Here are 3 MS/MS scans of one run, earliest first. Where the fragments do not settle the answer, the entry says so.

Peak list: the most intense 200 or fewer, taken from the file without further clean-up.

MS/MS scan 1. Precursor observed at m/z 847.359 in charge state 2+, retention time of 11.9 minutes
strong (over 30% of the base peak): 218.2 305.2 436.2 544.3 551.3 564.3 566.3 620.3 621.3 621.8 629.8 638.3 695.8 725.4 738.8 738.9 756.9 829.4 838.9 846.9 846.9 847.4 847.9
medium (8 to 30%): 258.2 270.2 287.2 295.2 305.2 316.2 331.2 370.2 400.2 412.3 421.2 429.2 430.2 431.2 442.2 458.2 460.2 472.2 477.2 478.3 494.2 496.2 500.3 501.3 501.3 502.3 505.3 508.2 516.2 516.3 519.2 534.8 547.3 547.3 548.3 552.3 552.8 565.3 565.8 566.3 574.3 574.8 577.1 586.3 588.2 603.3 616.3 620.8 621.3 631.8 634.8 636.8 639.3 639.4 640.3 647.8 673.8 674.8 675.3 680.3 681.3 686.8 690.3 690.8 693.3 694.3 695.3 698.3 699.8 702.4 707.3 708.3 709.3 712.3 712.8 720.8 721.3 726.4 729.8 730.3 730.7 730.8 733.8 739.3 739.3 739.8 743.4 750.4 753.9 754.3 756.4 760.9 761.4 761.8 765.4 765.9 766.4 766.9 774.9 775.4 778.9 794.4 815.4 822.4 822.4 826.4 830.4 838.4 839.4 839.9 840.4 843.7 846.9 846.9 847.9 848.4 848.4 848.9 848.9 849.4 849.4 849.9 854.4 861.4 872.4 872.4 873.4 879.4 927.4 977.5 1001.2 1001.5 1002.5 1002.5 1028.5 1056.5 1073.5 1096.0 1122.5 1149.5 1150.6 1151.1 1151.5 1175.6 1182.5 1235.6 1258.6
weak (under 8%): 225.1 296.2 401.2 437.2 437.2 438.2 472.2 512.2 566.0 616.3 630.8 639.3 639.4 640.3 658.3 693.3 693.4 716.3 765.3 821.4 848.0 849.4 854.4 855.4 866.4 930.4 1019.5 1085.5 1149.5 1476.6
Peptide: HSAPGTSSFEEQMSAQ
ID confidence: 0.99
Mods: none
Theoretical neutral mass: 1692.7050 Da
Intensity explained: 24%
Bonds covered: 11 of 15
Species: Saccharomyces cerevisiae
Peak labels:
ion	m/z
y_2	218.2
y_3	305.2
y_4	436.2
y_5	564.3
y_6	693.3
y_7	822.4
y_9	1056.5
b_2	225.1
b_3	296.2
b_6	551.3
b_7	638.3
b_8	725.4
b_9	872.4
b_10	1001.5
b_11++	566.0
b_12	1258.6
b_12++	629.8
b_14	1476.6
b_14++	738.8
y_3-H2O	287.2
y_5-NH3	547.3
y_6-H2O	675.3
b_7-H2O	620.3
b_8-H2O	707.3
b_9-H2O	854.4
prec-H2O++	838.4
y_4 13C	437.2
y_5-NH3 13C	548.3
b_6 13C	552.3
b_7 13C	639.3
b_8 13C	726.4
b_9 13C	873.4
b_10 13C	1002.5

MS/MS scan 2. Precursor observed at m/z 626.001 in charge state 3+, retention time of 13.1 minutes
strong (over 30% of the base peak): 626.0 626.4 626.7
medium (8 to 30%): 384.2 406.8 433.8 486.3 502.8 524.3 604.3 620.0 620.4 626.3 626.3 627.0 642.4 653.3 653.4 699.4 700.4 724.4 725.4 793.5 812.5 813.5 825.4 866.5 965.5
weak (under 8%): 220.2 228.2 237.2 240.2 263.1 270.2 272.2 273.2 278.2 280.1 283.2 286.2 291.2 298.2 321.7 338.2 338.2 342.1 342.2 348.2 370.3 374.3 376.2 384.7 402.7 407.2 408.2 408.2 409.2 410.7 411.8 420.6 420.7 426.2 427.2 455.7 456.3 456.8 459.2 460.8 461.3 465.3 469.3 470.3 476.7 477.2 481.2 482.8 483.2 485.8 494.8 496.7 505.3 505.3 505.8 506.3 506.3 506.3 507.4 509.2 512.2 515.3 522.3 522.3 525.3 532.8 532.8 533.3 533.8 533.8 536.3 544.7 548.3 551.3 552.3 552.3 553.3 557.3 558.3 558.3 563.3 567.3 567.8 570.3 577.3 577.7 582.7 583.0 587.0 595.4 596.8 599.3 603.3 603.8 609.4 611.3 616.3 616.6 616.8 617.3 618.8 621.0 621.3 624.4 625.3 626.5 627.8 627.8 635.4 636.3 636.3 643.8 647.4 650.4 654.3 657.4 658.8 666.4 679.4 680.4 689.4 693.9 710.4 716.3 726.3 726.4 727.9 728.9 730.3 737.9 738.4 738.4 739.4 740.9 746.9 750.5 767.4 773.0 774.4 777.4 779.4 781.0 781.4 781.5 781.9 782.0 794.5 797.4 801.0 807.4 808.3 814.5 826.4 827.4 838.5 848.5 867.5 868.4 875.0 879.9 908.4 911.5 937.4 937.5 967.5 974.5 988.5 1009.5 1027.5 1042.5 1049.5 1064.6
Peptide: EK[Carboxymethyl]SHINVVVIGHVDSGK
ID confidence: 0.70
Peak labels:
ion	m/z
y_3	291.2
y_5	505.3
y_6	642.4
y_7	699.4
y_8	812.5
y_8++	406.8
y_9	911.5
b_5	653.3
b_6	767.4
b_7	866.5
b_7++	433.8
b_8	965.5
b_9	1064.6
b_14++	793.5
b_9-NH3++ or b_9-H2O++	524.3
prec-H2O+++	620.0
y_8 13C	813.5
b_7 13C	867.5

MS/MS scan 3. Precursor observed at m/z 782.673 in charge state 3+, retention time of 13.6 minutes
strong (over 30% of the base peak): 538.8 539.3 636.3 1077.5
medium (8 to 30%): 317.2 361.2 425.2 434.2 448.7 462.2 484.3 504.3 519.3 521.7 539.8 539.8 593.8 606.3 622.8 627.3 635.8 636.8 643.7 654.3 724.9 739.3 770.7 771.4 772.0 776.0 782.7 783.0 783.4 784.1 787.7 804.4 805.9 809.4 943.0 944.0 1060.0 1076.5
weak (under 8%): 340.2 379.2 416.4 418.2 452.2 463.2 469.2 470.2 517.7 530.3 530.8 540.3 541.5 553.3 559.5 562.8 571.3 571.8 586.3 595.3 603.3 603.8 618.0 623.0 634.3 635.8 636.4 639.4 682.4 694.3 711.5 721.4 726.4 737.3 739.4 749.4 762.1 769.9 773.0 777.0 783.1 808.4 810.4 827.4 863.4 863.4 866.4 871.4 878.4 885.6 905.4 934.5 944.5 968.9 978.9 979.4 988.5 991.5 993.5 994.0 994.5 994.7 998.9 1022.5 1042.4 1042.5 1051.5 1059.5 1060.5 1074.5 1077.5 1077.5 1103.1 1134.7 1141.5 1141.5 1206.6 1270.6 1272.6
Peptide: NDMTTMK[Carbamidomethyl]YVEPGNAMSGEGEK
ID confidence: 0.70
Peak labels:
ion	m/z
y_5	519.3
y_6	606.3
y_7	737.3
y_8	808.4
y_10	979.4
y_11	1076.5
y_11++	538.8
y_12++	603.3
y_18++	993.5
b_3	361.2
b_6	694.3
b_8	1042.4
b_8++	521.7
b_9	1141.5
b_10	1270.6
b_10++	635.8
b_13++	769.9
a_4	434.2
y_4 or b_4	462.2
y_17++ or b_17++	943.0
y_11 13C	1077.5

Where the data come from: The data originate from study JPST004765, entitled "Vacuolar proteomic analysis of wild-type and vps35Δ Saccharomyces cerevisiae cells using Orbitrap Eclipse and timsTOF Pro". In terms of species, the sample is from Saccharomyces cerevisiae. Label-free proteomics of vacuoles isolated from wild-type and vps35Δ (retromer-deficient) Saccharomyces cerevisiae BY4741 cells harvested at stationary phase. The aim is to identify retromer cargoes that accumulate on vacuoles when retromer fails and that promote vacuolar membrane curvature linked to lipid droplet degradation. The sample: strain: BY4741; material: isolated vacuoles; genotype: vps35 deletion; time: stationary phase. The protease here was trypsin. The fragment scans are low resolution (about ±0.5 m/z).